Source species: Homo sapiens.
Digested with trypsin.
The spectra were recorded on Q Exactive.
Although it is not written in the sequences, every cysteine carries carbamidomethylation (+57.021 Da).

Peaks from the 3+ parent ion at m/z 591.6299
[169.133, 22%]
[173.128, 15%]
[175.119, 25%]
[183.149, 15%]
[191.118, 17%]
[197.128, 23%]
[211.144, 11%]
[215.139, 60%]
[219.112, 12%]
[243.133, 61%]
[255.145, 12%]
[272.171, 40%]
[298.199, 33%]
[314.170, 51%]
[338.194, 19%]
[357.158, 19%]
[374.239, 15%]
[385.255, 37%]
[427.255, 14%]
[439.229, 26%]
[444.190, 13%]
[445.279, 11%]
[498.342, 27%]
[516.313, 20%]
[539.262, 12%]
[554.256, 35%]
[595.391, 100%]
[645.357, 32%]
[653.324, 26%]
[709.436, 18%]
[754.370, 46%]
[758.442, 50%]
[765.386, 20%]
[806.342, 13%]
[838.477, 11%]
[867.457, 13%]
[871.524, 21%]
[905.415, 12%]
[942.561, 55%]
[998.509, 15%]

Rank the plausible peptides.
FAPVCSICENPIIPR
Posterior probability: 99%

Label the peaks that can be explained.
175.119: y1 | 191.118: a2 | 219.112: b2 | 255.145: y2-NH3 | 272.171: y2 | 298.199: y5^2+ | 357.158: internal PVC | 385.255: y3 | 444.190: internal PVCS | 498.342: y4 | 595.391: y5 | 709.436: y6 | 838.477: y7 | 998.509: y8

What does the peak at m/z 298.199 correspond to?
The m/z 298.199 peak is y5^2+, meaning the last 5 residues (PIIPR), charge 2+.

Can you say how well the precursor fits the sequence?
Theoretical m/z 591.6323; mass error -4.0 ppm.

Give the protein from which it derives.
Filamin-binding LIM protein 1 (FBLIM1, Q8WUP2), residues 299 to 313.

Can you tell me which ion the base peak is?
m/z 595.391 is labelled y5, which refers to the last 5 residues (PIIPR), charge 1+.